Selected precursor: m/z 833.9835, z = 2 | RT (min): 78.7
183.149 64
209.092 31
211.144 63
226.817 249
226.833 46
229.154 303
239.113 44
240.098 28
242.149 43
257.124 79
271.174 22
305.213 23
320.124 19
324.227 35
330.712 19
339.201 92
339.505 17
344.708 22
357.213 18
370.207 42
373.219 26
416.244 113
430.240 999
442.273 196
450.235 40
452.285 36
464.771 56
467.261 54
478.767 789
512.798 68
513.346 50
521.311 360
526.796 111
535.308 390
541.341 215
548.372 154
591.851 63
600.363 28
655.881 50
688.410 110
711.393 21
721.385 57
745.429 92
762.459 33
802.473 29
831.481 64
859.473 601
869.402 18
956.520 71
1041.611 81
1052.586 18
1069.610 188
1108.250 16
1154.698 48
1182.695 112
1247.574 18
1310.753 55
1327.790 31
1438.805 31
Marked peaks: y2-H2O (211.144), y2 (229.154), IQ internal (242.149), QQ internal (257.124), cleaved tag (305.213), PLI internal (324.227), y3-H2O (339.201), y3 (357.213), IQQ internal (370.207), b1 (442.273), PLIQ internal (452.285), y4-H2O (467.261), b6^2+ (478.767), a2 (513.346), b7-NH3^2+ (526.796), b7^2+ (535.308), b2 (541.341), b8^2+ (591.851), b9^2+ (655.881), b3 (688.410), b10-NH3^2+ (711.393), b4 (745.429), a5 (831.481), b5 (859.473), b6 (956.520), a7 (1041.611), b7-NH3 (1052.586), b7 (1069.610), a8 (1154.698), b8 (1182.695), b9 (1310.753), b10 (1438.805)
Peptide: (tmtpro)-HVFGNPLIQQPL
How sure: 99%
Mods: a TMTpro tag on the N-terminus; Calculated mass: 1665.9527 Da; Mass error: -0.2 ppm; Cleavages seen: 10 of 11; Observed mass: 1665.952 Da; Cleavage: one end was not made by the enzyme

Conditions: The proteins underwent trypsin digestion. Instrument of acquisition: Orbitrap Fusion Lumos.